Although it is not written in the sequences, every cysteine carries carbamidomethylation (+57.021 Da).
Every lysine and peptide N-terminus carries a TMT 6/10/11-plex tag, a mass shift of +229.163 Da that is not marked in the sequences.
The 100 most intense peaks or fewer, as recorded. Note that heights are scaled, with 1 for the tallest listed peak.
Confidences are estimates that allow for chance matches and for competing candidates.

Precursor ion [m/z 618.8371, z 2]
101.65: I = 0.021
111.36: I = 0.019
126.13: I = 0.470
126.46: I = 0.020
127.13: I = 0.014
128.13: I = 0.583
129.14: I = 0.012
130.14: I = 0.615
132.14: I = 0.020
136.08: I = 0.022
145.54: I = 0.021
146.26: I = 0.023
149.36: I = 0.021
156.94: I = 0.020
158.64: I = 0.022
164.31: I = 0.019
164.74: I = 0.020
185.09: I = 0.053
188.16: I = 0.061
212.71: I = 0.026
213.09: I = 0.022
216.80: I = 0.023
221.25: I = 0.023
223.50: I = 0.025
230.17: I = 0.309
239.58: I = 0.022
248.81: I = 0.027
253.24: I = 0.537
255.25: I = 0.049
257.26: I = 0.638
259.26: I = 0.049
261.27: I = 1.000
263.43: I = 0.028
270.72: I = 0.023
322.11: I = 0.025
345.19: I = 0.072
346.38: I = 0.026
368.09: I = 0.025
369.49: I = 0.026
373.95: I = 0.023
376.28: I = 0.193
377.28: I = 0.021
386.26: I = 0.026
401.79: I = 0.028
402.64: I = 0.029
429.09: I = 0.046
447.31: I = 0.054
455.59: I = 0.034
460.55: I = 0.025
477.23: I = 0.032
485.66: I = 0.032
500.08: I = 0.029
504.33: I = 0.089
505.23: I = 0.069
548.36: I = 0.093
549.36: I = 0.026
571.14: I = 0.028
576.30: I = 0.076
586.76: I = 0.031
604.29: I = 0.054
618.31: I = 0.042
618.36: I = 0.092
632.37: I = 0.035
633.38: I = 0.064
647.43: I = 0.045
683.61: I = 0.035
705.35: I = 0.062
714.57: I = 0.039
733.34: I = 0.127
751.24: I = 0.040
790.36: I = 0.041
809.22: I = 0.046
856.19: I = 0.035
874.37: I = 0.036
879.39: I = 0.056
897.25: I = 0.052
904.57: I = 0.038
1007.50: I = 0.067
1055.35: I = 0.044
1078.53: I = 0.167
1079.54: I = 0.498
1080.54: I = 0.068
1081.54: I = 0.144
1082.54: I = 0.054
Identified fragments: reporter 130.14, reporter 128.13, reporter 126.13, tag ion 230.17, y(1) 376.28, b(4) 733.34, y(3) 504.33, a(3) 576.30, b(1) 345.19, b(2) 505.23, y(4) 633.38, y(2) 447.31, b(3) 604.29, b(5) 790.36, a(2) 477.23, y(1) 13C 377.28, reporter 127.13, reporter 129.14
Top hit: DCVEGAK
Confidence: probable
Mods: only the fixed ones
Molecular formula: C46[13C]8H91N11[15N]2O17S
Calculated mass: 1235.6586 Da
Mass error: +0.9 ppm
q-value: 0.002
Stretches of unproven order: none

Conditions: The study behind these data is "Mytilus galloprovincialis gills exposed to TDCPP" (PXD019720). The sample was prepared from Mytilus galloprovincialis. The sample: run type: fraction series; material: gills; mixed conditions: control, solvent control (acetone) and TDCPP 10 µg/L at 7 and 28 days; extract: high pH reversed-phase peptide fraction; fraction: fraction 2. Digested with trypsin. For these measurements the instrument was LTQ Orbitrap Elite.